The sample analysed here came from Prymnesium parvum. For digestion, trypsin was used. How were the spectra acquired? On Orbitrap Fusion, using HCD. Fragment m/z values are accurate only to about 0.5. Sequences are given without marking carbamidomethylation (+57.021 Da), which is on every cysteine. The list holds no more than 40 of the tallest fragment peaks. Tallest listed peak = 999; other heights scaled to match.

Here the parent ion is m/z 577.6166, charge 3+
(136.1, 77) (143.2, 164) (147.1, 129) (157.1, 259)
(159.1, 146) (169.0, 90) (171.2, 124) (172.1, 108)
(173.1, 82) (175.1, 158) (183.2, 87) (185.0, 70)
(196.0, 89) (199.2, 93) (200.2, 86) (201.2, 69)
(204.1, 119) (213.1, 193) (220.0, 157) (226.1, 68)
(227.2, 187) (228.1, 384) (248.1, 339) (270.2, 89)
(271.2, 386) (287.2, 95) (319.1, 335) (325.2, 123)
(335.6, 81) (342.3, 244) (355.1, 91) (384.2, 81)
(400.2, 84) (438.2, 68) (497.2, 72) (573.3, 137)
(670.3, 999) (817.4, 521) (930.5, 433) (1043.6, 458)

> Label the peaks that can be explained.
175.1 (y1); 573.3 (y4); 287.2 (y4^2+); 670.3 (y5); 817.4 (y6); 930.5 (y7); 1043.6 (y8); 248.1 (b2); 319.1 (b3); 157.1 (y1-18); 400.2 (b4-18); 220.0 (a2); 335.6 (b7-18^2+ or y5^2+)

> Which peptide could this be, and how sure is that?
{"SCAVNGVLLFPHCTR": "99%"}

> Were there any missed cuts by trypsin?
None were missed.

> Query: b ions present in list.
b2 and b3.

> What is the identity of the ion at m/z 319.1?
The m/z 319.1 peak is b3, meaning the first 3 residues (SCA), charge 1+.

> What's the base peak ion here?
What appears at m/z 670.3 is y5, namely the last 5 residues (PHCTR), charge 1+.